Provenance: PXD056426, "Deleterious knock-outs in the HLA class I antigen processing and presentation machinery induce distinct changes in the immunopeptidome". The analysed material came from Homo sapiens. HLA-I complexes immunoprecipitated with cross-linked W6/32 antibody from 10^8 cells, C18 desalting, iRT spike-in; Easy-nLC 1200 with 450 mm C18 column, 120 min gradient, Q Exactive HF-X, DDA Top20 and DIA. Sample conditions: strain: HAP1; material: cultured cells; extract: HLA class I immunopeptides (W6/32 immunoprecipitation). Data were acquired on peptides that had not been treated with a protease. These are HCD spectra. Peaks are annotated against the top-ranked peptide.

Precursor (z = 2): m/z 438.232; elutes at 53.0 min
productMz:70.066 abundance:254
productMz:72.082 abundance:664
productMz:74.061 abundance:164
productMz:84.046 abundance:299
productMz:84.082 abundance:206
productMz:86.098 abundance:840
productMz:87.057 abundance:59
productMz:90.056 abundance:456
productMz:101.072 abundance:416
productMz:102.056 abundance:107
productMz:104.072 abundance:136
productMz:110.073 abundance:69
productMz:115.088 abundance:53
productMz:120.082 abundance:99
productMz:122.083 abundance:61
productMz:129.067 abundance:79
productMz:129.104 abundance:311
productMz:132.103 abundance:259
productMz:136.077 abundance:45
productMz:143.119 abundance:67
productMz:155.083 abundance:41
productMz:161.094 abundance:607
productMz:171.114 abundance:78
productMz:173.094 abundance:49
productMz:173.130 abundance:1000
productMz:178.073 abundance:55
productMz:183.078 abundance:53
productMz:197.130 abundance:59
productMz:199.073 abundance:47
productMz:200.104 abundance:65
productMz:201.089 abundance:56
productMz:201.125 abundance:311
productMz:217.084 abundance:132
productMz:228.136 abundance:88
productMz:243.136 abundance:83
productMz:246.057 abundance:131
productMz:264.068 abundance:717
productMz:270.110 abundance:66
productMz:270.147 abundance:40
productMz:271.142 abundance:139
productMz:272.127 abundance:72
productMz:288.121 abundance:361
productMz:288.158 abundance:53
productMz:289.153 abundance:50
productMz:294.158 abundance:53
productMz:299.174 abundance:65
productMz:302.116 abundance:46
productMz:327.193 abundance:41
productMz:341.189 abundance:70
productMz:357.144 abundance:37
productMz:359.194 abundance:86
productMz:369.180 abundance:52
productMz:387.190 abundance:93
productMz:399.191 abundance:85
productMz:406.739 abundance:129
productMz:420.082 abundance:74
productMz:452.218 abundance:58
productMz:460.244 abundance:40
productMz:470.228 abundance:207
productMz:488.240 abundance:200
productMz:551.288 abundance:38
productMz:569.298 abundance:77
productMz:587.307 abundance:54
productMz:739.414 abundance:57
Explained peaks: 90.056 [y1+], 161.094 [y2+], 289.153 [y3+], 201.125 [b2+], 387.190 [b4+], 488.240 [b5+], 587.307 [b6+], 271.142 [y3-H2O+], 272.127 [y3-NH3+], 369.180 [b4-H2O+], 470.228 [b5-H2O+], 569.298 [b6-H2O+], 173.130 [a2+], 359.194 [a4+], 460.244 [a5+], 199.073 [SE-H2O internal], 200.104 [QA internal], 217.084 [SE internal], 228.136 [VQ internal], 270.110 [EGT-H2O internal], 288.121 [EGT internal], 299.174 [VQA internal], 72.082 [immonium V], 74.061 [immonium T], 84.046 [immonium E-H2O], 86.098 [immonium L/I], 101.072 [immonium Q], 102.056 [immonium E]
Rank 1: ISEGTVQAA
Match confidence: about even
Next best: SLSEAVQAA [less likely]
The evidence is split between these peptides.
Measured neutral mass: 874.449 Da